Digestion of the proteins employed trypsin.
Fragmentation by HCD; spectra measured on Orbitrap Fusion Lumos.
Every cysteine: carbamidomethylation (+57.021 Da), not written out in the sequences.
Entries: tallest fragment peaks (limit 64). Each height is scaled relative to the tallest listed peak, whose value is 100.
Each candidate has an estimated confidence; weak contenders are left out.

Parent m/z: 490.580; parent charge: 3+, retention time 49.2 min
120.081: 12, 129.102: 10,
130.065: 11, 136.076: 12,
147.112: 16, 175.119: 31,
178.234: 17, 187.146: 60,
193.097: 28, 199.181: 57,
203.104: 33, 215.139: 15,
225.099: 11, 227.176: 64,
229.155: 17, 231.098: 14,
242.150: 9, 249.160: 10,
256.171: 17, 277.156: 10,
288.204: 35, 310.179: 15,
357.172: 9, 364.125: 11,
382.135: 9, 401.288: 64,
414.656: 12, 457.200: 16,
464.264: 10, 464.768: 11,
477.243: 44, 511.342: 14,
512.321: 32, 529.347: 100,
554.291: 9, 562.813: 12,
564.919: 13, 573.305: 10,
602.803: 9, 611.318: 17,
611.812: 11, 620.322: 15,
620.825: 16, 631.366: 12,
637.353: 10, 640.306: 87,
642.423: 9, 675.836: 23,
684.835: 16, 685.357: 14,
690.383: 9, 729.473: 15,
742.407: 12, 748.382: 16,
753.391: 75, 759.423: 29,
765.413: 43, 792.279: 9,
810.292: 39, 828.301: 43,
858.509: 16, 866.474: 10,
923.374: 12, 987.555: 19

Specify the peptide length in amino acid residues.
Residues: 12.

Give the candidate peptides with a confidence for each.
#1 TEN(deam)HEESIQILR (99%)

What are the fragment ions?
* 175.119 = y1
* 288.204 = y2
* 401.288 = y3
* 529.347 = y4
* 729.473 = y6
* 858.509 = y7
* 987.555 = y8
* 562.813 = y9++
* 620.322 = y10++
* 231.098 = b2
* 828.301 = b7
* 414.656 = b7++
* 512.321 = y4-NH3
* 554.291 = y9-NH3++
* 611.318 = y10-H2O++
* 611.812 = y10-NH3++
* 675.836 = y11-H2O++
* 810.292 = b7-H2O
* 923.374 = b8-H2O
* 203.104 = a2
* 364.125 = int(EN(deam)H-H2O)
* 382.135 = int(EN(deam)H)
* 620.825 = y10++ 13C

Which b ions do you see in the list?
b2 and b7.

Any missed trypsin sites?
No site was missed.

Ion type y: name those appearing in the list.
y1, y2, y3, y4, y6, y7, y8, y9 and y10.